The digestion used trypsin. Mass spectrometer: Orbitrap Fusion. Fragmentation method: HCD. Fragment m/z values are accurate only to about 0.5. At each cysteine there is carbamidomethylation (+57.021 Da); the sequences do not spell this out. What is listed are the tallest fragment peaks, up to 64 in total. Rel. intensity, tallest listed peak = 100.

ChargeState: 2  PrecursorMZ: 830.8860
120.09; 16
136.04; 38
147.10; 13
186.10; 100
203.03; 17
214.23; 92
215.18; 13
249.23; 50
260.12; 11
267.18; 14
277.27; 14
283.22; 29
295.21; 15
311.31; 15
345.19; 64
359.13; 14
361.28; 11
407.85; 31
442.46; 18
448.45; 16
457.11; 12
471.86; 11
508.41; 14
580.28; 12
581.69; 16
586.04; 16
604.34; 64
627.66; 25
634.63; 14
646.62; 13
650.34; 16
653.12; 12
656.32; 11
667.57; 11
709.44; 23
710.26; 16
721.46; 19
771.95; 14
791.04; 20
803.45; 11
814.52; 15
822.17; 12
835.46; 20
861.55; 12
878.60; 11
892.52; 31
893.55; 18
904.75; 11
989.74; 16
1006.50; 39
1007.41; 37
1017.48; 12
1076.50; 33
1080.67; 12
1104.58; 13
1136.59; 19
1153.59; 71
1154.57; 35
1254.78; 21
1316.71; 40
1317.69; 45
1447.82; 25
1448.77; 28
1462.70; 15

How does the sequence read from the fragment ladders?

Precursor: m/z 830.8860; charge: 2+; neutral mass: 1659.757 Da.

Take water plus a proton (19.018) as the start and read the y series from the C-terminus:
y1 147.10: +128.08 = K/Q
y2 260.12: +113.02 = L/I
y3 361.28: +101.16 = T
y4 448.45: +87.17 = S
y 721.46: +273.01 = perhaps C(+57.02) + L/I, or S + W (order unknown)
y 835.46: +114.00 = N
y 892.52: +57.06 = G
y 1006.50: +113.98 = N
y 1153.59: +147.09 = F
y 1316.71: +163.12 = Y
y 1447.82: +131.11 = M
Between the last y ion and the whole peptide (MH+): 212.94 = perhaps G + R, or N + V (order unknown)

The b ions, taken from the N-terminus, build up from a proton (1.007):
b2 214.23: +213.22 = perhaps G + R, or N + V (order unknown)
b3 345.19: +130.96 = M
b4 508.41: +163.22 = Y

Reading, N- to C-terminus: {213.22}MYFNGN{273.01}STL(K/Q) (unresolved stretches are given as masses). L stands for leucine or isoleucine, which have the same mass.

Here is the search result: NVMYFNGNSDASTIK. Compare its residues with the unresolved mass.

Gap 213.22 -> NV (213.111)
Gap 273.01 -> SDA (273.096)
Total: 1659.756 Da calculated, 1659.757 Da from the precursor.

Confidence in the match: 99%
Peaks accounted for:
  120.09 immonium F
  136.04 immonium Y
  147.10 y1
  186.10 a2
  214.23 b2
  260.12 y2
  345.19 b3
  361.28 y3
  448.45 y4
  508.41 b4
  721.46 y7
  822.17 p-H2O(2+)
  835.46 y8
  892.52 y9
  893.55 y9 13C
  1006.50 y10
  1136.59 y11-NH3
  1153.59 y11
  1154.57 y11 13C
  1316.71 y12
  1447.82 y13